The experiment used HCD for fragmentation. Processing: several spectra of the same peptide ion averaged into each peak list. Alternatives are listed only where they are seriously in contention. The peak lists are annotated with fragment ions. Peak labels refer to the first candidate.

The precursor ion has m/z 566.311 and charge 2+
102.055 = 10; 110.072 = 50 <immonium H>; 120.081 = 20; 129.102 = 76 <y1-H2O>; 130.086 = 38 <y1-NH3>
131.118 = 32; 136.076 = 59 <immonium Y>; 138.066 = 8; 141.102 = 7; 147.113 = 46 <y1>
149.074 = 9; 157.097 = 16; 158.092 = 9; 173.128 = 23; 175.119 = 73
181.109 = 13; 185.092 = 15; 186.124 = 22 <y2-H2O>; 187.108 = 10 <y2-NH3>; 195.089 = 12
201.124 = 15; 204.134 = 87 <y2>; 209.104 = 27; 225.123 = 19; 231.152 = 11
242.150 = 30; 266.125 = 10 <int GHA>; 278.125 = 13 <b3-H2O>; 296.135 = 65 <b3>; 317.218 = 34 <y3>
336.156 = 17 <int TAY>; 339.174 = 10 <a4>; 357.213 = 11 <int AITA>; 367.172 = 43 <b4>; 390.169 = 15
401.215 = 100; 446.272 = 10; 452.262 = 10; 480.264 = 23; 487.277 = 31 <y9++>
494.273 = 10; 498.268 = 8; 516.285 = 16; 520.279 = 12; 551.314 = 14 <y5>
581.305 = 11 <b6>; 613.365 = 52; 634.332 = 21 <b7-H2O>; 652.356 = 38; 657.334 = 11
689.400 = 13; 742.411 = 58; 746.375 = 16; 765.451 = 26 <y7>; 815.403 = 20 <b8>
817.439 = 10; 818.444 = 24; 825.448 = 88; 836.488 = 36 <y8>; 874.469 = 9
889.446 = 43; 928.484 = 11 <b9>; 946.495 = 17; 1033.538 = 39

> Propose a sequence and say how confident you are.
1. TGHAITAYLGK - 99%

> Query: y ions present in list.
y1, y2, y3, y5, y7, y8 and y9.